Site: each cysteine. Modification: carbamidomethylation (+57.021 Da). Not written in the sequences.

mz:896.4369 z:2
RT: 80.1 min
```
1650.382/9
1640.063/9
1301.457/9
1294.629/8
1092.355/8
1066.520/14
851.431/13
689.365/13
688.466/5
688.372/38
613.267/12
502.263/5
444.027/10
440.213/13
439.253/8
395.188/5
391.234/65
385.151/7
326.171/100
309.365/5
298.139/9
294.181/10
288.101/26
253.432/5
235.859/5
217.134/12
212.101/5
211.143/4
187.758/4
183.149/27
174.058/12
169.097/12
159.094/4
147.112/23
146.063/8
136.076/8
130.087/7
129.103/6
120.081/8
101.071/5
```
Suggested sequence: [Acetyl]-MNPLDLSQYPAEPFK
ID confidence: 99%
Modifications: acetylation on the N-terminus; Error: +2.4 ppm; From protein: Tyrosine phenol-lyase (tpl, A0A0B7GY79); Position in protein: 1-15; Neutral mass: 1790.859 Da; Stretches of unproven order: S7-Q8, P10-E12
Interpreted peaks: 147.112 is y1, 294.181 is y2, 391.234 is y3, 688.372 is y6, 851.431 is y7, 1066.520 is y9, 1294.629 is y11, 174.058 is b1, 288.101 is b2, 385.151 is b3, 613.267 is b5, 129.103 is y1-H2O, 130.087 is y1-NH3, 502.263 is y4-H2O, 146.063 is a1, 169.097 is PA internal, 183.149 is PL-CO internal, 211.143 is PL internal, 212.101 is NP internal, 298.139 is PAE internal, 326.171 is PLD internal, 439.253 is PLDL internal, 440.213 is NPLD internal, 101.071 is immonium Q, 120.081 is immonium F, 136.076 is immonium Y

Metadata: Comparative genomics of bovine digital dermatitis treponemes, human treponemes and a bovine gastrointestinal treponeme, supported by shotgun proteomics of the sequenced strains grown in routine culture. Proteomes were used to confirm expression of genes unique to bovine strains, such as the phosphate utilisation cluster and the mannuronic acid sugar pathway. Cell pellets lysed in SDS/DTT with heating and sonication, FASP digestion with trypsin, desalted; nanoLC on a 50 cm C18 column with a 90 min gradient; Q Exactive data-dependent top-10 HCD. Proteins were cut into peptides with trypsin. Data acquired on Q Exactive.